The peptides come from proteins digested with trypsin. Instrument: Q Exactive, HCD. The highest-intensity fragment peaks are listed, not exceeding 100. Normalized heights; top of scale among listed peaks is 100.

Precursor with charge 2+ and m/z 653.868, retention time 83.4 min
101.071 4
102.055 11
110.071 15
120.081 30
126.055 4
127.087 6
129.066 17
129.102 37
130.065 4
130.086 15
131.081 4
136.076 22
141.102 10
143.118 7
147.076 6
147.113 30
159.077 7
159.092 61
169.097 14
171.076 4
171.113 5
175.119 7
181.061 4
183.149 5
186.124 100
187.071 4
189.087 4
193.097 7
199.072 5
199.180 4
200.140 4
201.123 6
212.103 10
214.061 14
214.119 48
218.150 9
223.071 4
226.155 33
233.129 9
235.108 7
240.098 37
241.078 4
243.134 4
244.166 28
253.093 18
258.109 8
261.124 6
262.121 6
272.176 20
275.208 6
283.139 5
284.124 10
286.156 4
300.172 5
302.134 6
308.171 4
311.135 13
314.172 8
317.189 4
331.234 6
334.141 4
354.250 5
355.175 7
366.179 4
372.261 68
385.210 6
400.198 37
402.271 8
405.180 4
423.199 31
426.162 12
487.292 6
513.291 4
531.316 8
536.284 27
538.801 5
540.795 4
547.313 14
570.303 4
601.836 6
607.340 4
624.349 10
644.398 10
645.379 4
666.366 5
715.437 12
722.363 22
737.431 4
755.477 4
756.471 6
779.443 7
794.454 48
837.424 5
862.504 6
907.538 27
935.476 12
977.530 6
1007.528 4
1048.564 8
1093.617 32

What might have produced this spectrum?
NVWIGLHDPKK - 0.99

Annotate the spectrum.
mz,ion
147.113,y1
275.208,y2
372.261,y3
487.292,y4
624.349,y5
737.431,y6
794.454,y7
907.538,y8
1093.617,y9
547.313,y9++
214.119,b2
400.198,b3
570.303,b5
935.476,b8
129.102,y1-H2O
130.086,y1-NH3
354.250,y3-H2O
538.801,y9-NH3++
666.366,b6-NH3
186.124,a2
143.118,int IG-CO
171.113,int IG
226.155,int PK
253.093,int HD
272.176,int WI-CO
286.156,int VW
300.172,int WI
308.171,int GLH
366.179,int LHD
423.199,int GLHD
110.071,immonium H
159.092,immonium W

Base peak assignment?
The peak at m/z 186.124 comes from a2, that is, the first 2 residues (NV), charge 1+, minus CO.

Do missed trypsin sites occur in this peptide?
1, on the C-terminal side of K10.